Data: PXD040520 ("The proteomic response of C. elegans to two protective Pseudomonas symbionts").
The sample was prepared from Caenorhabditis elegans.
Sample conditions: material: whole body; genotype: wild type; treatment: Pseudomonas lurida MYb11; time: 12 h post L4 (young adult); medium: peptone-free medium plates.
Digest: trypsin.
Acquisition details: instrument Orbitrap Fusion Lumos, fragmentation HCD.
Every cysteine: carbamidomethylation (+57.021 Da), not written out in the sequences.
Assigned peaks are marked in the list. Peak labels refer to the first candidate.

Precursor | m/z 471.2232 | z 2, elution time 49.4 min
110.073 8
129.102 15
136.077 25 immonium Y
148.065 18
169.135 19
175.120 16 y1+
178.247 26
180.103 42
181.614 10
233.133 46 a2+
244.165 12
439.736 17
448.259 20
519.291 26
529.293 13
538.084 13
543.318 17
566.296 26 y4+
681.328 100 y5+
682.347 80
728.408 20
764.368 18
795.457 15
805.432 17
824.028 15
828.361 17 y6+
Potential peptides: {"LM[Oxidation]DVYER": "98%"}
Modified residues: oxidation on M2
Monoisotopic mass: 940.4324 Da
Error: -0.6 ppm
Backbone bonds with an ion: 4 of 6
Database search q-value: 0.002
Measured neutral mass: 940.432 Da
Stretches of unproven order: V4-E6